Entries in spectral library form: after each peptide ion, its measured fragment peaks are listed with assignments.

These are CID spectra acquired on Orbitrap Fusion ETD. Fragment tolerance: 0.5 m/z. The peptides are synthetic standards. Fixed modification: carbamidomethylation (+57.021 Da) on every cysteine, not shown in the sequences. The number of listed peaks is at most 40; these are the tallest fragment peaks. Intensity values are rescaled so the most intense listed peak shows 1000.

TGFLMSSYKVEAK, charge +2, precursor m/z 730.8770
306.11: 217 = b3+
373.19: 146
419.20: 114 = b4+
430.23: 103
527.32: 150
531.19: 262
532.13: 131
574.31: 106 = y5+
578.29: 243 = y10++
645.49: 101
646.37: 95
651.87: 223 = y11++
666.22: 110
677.35: 102
680.31: 106 = y12++
686.34: 161
687.41: 395
694.32: 131
695.37: 202
698.52: 232
699.57: 124
702.49: 641
703.39: 105
708.45: 168
709.37: 128
712.38: 706
713.32: 490
714.33: 111
721.55: 1000 = parent-H2O++
722.37: 259
824.38: 235 = y7+
911.43: 721 = y8+
912.41: 123 = y8+ M+1
1042.47: 669 = y9+
1043.46: 142 = y9+ M+1
1114.52: 148 = b10+
1155.53: 147 = y10+
1243.52: 479 = b11+
1244.44: 119 = b11+ M+1
1314.52: 143 = b12+
Est. probability: 99%

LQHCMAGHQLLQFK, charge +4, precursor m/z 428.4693
297.69: 145
333.06: 75
340.99: 88
349.76: 258
350.91: 61
355.23: 91
379.84: 136
383.39: 77
391.82: 59
400.45: 254
408.26: 63
409.15: 105
410.06: 342
411.01: 138
413.74: 92
414.48: 74
416.65: 69
418.37: 74
419.15: 118
419.81: 385
422.15: 124 = y3+
445.09: 96 = y11+++
454.31: 69
468.32: 116 = b8++
474.88: 94
485.81: 64 = y8++
490.71: 210
521.27: 130 = y9++ or b4-H2O+
521.91: 159
523.14: 65
527.67: 1000
533.39: 112
535.40: 90 = y4+
583.26: 64
585.23: 85
586.43: 67
613.75: 59
658.36: 94
659.33: 134
709.37: 57 = b12++
Est. probability: 99%